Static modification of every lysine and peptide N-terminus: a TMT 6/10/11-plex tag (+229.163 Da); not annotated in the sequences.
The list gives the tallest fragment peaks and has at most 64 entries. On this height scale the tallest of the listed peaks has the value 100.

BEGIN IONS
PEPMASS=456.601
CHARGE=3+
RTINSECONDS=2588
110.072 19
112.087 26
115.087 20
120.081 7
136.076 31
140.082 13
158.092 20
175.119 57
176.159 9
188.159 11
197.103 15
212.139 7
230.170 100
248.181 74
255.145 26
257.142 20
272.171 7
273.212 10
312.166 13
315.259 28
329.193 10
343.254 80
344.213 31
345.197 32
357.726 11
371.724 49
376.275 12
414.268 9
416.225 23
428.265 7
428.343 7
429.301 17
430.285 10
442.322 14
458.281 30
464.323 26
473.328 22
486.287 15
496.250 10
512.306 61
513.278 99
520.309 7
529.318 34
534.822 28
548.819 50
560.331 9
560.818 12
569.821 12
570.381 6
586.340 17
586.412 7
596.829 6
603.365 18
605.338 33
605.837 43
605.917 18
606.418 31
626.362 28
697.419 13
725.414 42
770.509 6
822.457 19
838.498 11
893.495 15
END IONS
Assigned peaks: 230.170 -> cleaved tag | 513.278 -> y5 | 512.306 -> y10²⁺ | 175.119 -> y1 | 548.819 -> b9²⁺ | 371.724 -> b5²⁺ | 725.414 -> b5-NH3 | 529.318 -> b3 | 345.197 -> b1 | 458.281 -> b2 | 626.362 -> y6 | 255.145 -> y2-NH3 | 112.087 -> Imm-R-NH3 | 416.225 -> y4 | 257.142 -> y5²⁺ | 158.092 -> y1-NH3 | 822.457 -> y8-NH3 | 586.340 -> b4 | 893.495 -> y9-NH3 | 312.166 -> y3-NH3 | 838.498 -> b6-NH3 | 430.285 -> a2 | 329.193 -> y3 | 496.250 -> y5-NH3 | 428.265 -> b6²⁺ | 520.309 -> b8²⁺ | 272.171 -> y2
Proposed peptide: DLAGRLPSGPR
Confidence: 0.99
Mods: only the fixed ones | Monoisotopic mass: 1366.7884 Da | Observed mass: 1366.781 Da | Residues whose order the peaks leave open: none

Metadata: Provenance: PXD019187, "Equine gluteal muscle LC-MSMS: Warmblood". The sample analysed here came from Equus caballus. Digestion was done with trypsin. The peptides were measured on Q Exactive HF.